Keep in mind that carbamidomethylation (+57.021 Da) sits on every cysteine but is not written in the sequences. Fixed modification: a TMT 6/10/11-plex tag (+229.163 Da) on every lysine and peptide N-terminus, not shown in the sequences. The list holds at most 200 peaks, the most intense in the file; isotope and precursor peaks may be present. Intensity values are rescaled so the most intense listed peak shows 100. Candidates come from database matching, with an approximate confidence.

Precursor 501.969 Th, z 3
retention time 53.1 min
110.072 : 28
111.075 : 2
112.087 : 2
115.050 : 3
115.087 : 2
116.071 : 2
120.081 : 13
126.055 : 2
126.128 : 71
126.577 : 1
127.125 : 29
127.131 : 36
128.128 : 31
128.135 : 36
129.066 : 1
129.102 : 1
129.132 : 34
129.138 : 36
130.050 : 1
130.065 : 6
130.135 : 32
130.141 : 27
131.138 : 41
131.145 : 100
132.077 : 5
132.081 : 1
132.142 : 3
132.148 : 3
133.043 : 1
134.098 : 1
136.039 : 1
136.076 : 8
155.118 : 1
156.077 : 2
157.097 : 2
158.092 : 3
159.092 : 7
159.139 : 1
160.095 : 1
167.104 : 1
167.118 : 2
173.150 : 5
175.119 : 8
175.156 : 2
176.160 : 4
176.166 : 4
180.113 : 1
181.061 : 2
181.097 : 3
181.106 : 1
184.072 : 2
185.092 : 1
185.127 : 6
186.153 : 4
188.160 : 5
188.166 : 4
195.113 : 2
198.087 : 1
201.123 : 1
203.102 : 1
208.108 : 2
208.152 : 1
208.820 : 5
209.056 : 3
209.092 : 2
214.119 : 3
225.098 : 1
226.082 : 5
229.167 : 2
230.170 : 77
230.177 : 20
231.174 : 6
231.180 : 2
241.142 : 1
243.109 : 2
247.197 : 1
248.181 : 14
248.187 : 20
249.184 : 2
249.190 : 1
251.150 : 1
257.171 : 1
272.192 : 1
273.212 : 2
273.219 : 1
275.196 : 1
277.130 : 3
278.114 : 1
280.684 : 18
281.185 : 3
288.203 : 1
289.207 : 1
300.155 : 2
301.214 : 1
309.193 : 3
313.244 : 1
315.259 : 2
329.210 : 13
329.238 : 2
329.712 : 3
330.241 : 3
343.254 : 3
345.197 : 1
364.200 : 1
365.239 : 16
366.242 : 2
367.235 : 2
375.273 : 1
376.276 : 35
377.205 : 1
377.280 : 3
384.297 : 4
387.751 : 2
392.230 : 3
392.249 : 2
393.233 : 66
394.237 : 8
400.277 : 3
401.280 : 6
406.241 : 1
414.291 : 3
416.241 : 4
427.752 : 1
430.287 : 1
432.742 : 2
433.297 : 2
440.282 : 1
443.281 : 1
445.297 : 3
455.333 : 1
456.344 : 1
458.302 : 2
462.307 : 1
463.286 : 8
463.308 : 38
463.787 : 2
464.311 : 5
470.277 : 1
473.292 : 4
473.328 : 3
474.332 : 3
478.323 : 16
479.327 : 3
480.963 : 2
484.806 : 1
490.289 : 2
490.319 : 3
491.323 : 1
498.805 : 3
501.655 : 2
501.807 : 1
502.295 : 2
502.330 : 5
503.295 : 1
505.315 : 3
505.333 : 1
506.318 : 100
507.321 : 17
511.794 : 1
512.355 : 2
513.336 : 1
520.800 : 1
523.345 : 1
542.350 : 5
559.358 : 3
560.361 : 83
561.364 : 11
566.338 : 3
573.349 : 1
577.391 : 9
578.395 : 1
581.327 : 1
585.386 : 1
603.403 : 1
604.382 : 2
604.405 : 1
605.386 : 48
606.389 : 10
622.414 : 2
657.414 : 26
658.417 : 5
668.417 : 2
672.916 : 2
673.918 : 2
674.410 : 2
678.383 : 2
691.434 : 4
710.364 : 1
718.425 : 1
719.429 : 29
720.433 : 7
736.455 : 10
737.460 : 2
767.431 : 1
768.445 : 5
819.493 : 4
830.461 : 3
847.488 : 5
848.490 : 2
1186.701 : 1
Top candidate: YLVNQPPSK - 99%
Formula: C64[13C]8H116N14[15N]2O18
Monoisotopic mass: 1502.8863 Da
Backbone bonds with an ion: 8 of 8
From protein: Long-chain fatty acid transport protein 3 (SLC27A3, Q5K4L6)
Protein's organism: Homo sapiens
Measured neutral mass: 1502.885 Da
Ions assigned: reporter 131.145; b_2 506.318; y_3 560.361; intact tag 230.170; reporter 126.128; b_1 393.233; b_3 605.386; reporter 131.138; y_2 463.308; reporter 127.131; reporter 129.138; reporter 128.135; y_1 376.276; reporter 129.132; reporter 130.135; reporter 128.128; reporter 127.125; b_4 719.429; reporter 130.141; y_4 657.414; y_3^2 280.684; b_2 13C 507.321; a_1 365.239; a_2 478.323; y_4^2 329.210; y_3 13C 561.364; b_3 13C 606.389; a_3 577.391; b_1 13C 394.237; immonium Y 136.076; b_4 13C 720.433; intact tag 13C 231.174; y_4 13C 658.417; y_3-H2O 542.350; y_2 13C 464.311; y_5-NH3 768.445; b_5 847.488; a_4 691.434; a_5 819.493; b_5-NH3 830.461; y_1 13C 377.280; VN internal 214.119; y_2-H2O 445.297; y_4^2 13C 329.712; a_2 13C 479.327; y_3^2 13C 281.185; NQ internal 243.109; PS-CO internal 157.097; PP-CO internal 167.118; b_5 13C 848.490; a_1 13C 366.242; PP internal 195.113; a_3 13C 578.395; PS internal 185.092

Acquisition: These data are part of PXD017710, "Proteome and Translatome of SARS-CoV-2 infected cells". Source species: Homo sapiens. Sample details: run type: fraction series; material: cells; fraction: 6. The sample was digested using trypsin. MS/MS on Q Exactive HF, fragmentation by HCD.